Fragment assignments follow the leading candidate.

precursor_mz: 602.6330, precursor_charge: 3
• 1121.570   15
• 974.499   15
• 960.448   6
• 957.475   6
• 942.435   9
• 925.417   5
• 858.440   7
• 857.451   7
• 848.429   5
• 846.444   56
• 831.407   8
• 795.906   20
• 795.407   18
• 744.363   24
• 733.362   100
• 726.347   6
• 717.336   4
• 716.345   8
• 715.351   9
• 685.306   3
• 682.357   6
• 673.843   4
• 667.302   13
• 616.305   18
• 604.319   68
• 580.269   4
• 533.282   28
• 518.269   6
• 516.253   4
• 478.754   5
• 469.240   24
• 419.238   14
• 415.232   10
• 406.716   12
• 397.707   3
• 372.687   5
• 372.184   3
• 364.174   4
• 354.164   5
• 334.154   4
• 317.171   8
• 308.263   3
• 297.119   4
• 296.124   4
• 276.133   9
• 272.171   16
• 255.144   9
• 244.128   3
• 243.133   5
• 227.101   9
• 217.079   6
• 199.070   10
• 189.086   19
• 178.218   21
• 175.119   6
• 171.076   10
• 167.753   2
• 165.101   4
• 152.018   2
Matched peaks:
| m/z | ion |
|---|---|
| 175.119 | y1 +R |
| 272.171 | y2 +P |
| 419.238 | y3 +F |
| 533.282 | y4 +N |
| 604.319 | y5 +A |
| 733.362 | y6 +E |
| 846.444 | y7 +I |
| 974.499 | y8 +Q |
| 1121.570 | y9 +F |
| 682.357 | y10++ +K[GG] |
| 795.407 | y12++ +PE |
| 217.079 | b2 +ES |
| 960.448 | b7 |
| 255.144 | y2-NH3 |
| 516.253 | y4-NH3 |
| 715.351 | y6-H2O |
| 957.475 | y8-NH3 |
| 478.754 | y8-H2O++ |
| 673.843 | y10-NH3++ |
| 199.070 | b2-H2O |
| 296.124 | b3-H2O |
| 667.302 | b5-H2O |
| 334.154 | b5-H2O++ |
| 942.435 | b7-H2O |
| 189.086 | a2 |
| 227.101 | internal PE |
| 243.133 | internal IE |
| 276.133 | internal FQ |
| 372.184 | internal EK[GG] |
| 469.240 | internal PEK[GG] |
| 518.269 | internal K[GG]FQ |
| 616.305 | internal PEK[GG]F |
| 744.363 | internal PEK[GG]FQ |
| 857.451 | internal PEK[GG]FQI |
| 795.906 | y12++ isotope |
Likeliest peptide: ESPEK[GG]FQIEANFPR
ID confidence: 99%
PTMs: a diglycine remnant of ubiquitin on K5
Formula: C80H120N22O26
Monoisotopic mass: 1804.8744 Da
Precursor error: +1.5 ppm
Bond coverage: 11 of 13
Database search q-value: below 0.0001
Precursor neutral mass: 1804.877 Da
Order taken from the database: E1-S2, P3-E4

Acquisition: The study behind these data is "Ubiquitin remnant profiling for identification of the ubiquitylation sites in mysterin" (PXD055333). The biological source of the sample is Homo sapiens. Sample details: strain: HEK293T; material: cells; genotype: mysterin RING finger and ATPase mutant (H4014N/K2426A/K2775A) overexpression; extract: K-ε-GG ubiquitin remnant peptide enrichment. The digestion used trypsin. MS/MS on Orbitrap Fusion Lumos, fragmentation by HCD.